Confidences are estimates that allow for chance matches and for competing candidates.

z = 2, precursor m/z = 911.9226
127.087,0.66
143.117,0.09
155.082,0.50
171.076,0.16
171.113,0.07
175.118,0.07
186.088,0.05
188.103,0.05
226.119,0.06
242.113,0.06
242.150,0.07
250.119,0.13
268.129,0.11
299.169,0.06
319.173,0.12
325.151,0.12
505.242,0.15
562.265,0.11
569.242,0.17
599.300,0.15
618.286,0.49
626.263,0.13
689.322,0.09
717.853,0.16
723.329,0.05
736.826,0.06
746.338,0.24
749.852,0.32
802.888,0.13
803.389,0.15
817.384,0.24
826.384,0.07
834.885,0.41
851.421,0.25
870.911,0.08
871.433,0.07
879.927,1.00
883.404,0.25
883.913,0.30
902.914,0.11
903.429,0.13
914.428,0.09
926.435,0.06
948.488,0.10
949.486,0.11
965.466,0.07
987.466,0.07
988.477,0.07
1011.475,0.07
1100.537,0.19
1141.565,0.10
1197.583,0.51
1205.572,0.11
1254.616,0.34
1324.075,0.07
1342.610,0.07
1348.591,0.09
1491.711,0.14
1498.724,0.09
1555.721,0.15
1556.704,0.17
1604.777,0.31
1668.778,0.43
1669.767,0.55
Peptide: GPP[Oxidation]GPM[Oxidation]GPP[Oxidation]GLAGAP[Oxidation]GESGR
ID confidence: low
Other contenders: GPP[Oxidation]GP[Oxidation]MGPP[Oxidation]GLAGAP[Oxidation]GESGR - very low
Too few site-determining ions to place the modification firmly.
Neutral mass: 1821.831 Da
Explained peaks for the leading candidate: 127.087 is a2; 143.117 is int(GL-28); 155.082 is b2; 171.076 is int(P[Oxidation]G); 171.113 is int(GL); 175.118 is y1; 242.113 is int(GAP[Oxidation]); 242.150 is int(GLA); 250.119 is b3-18; 268.129 is b3; 319.173 is y3; 325.151 is b4; 505.242 is y5; 562.265 is b7-64; 569.242 is b6; 599.300 is y13^2; 618.286 is y6; 626.263 is b7; 689.322 is y7; 717.853 is y16-64^2; 746.338 is y8; 749.852 is y16^2; 802.888 is y18-64^2; 803.389 is y18-64^2 isotope; 817.384 is y9; 826.384 is y18-17^2; 834.885 is y18^2; 851.421 is y19-64^2; 879.927 is p-64^2; 883.404 is y19^2; 883.913 is y19^2 isotope; 902.914 is p-18^2; 1100.537 is y12; 1141.565 is b14-64; 1197.583 is y13; 1205.572 is b14; 1254.616 is y14; 1498.724 is y16; 1555.721 is y17; 1604.777 is y18-64; 1668.778 is y18; 1669.767 is y18 isotope

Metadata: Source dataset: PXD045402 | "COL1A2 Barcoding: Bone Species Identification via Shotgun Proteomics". Conditions of this sample: material: bone; organism: Xiphias gladius (swordfish); extract: EDTA-decalcified, heat-gelatinized collagen, trypsin digest. For digestion, trypsin was used. Instrument: Q Exactive, HCD.